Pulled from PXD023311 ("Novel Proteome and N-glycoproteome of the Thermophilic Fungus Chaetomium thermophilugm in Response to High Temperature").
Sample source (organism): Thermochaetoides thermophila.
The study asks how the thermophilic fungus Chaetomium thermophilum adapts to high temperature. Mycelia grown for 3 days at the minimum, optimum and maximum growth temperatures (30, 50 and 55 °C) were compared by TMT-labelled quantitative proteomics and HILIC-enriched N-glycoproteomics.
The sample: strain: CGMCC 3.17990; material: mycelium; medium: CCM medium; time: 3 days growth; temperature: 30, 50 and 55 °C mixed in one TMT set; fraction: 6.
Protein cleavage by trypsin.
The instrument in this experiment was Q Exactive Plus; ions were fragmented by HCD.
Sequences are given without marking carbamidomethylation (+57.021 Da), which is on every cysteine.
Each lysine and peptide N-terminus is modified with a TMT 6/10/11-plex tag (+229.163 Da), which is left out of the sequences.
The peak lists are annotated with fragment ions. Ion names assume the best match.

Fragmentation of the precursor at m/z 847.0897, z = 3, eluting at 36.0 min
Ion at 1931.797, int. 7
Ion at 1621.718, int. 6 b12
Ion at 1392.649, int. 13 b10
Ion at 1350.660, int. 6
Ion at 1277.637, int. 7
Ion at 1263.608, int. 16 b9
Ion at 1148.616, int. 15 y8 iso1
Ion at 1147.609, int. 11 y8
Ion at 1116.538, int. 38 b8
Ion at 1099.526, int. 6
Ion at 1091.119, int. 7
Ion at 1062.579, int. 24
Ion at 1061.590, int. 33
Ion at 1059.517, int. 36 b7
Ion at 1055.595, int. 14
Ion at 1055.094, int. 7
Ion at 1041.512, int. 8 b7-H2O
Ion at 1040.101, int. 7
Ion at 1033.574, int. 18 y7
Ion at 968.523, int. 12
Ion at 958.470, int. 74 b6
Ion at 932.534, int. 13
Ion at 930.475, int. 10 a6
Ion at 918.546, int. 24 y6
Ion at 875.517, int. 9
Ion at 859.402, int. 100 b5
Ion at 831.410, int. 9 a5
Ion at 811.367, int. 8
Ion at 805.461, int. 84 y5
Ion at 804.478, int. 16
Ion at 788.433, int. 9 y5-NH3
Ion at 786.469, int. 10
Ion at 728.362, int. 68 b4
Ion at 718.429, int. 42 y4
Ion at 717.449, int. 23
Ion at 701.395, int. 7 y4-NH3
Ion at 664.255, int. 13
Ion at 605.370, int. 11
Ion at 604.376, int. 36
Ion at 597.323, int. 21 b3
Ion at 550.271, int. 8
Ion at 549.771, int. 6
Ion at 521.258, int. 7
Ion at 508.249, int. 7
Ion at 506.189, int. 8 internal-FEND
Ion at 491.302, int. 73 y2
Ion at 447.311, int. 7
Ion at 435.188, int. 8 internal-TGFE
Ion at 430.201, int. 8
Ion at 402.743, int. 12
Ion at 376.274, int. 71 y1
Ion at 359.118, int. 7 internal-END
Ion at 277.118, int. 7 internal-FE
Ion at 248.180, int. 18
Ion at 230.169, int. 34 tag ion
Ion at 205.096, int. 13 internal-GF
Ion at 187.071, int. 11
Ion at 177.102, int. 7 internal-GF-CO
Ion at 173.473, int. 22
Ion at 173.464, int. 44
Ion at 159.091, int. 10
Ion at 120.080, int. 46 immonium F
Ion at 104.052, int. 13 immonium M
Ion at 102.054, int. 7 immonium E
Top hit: FGYMMVTGFENDLSNLDK, 99%
Modified residues: only the fixed ones
Formula: C108[13C]8H177N23[15N]2O34S2
Theoretical neutral mass: 2538.2540 Da
Precursor error: -2.7 ppm
Matched intensity: 68%
Bond coverage: 14 of 17
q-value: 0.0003
Protein match: SET domain-containing protein (CTHT_0055420, G0SC03)
Residues whose order the peaks leave open: F1-Y3, N15-L16